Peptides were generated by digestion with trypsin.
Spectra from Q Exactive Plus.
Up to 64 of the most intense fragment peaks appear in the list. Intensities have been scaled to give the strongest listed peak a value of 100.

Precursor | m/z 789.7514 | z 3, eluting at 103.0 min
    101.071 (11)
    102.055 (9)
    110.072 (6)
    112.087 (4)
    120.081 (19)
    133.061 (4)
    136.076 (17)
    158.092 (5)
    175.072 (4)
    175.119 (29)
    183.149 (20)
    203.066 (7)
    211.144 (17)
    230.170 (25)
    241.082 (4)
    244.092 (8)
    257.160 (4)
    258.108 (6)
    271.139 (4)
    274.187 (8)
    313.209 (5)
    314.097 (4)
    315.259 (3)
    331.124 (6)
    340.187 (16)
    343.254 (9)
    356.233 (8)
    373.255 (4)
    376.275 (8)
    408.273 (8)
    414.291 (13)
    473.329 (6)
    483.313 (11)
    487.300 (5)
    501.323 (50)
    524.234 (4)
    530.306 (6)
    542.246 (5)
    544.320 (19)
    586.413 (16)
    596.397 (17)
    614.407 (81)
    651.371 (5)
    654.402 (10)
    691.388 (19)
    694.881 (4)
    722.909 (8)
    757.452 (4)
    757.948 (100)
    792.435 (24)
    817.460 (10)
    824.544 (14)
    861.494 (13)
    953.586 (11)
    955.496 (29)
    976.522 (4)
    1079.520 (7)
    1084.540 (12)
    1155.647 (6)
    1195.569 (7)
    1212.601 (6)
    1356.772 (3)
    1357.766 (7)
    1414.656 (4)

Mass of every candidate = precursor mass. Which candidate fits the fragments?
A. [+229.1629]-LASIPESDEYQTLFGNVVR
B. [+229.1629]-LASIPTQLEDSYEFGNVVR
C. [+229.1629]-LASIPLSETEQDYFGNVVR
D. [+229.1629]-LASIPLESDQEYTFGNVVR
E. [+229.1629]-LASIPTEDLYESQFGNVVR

Select D ([+229.1629]-LASIPLESDQEYTFGNVVR). b and y ions with a match: 10 for A, 10 for B, 11 for C, 18 for D and 10 for E.

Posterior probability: 0.99
Peak identities: 175.119: y1, 274.187: y2, 373.255: y3, 487.300: y4, 544.320: y5, 691.388: y6, 792.435: y7, 955.496: y8, 1084.540: y9, 1212.601: y10, 1414.656: y12, 343.254: b1, 414.291: b2, 501.323: b3, 614.407: b4, 824.544: b6, 953.586: b7, 1155.647: b9, 158.092: y1-NH3, 257.160: y2-NH3, 356.233: y3-NH3, 1195.569: y10-NH3, 483.313: b3-H2O, 596.397: b4-H2O, 315.259: a1, 473.329: a3, 586.413: a4, 175.072: int SD-CO, 183.149: int IP-CO, 203.066: int SD, 211.144: int IP, 244.092: int DQ, 258.108: int QE, 271.139: int GNV, 331.124: int SDQ, 340.187: int PLE, 542.246: int PLESD, 101.071: imm. Q, 102.055: imm. E, 112.087: imm. R-NH3, 120.081: imm. F, 136.076: imm. Y, 230.170: whole tag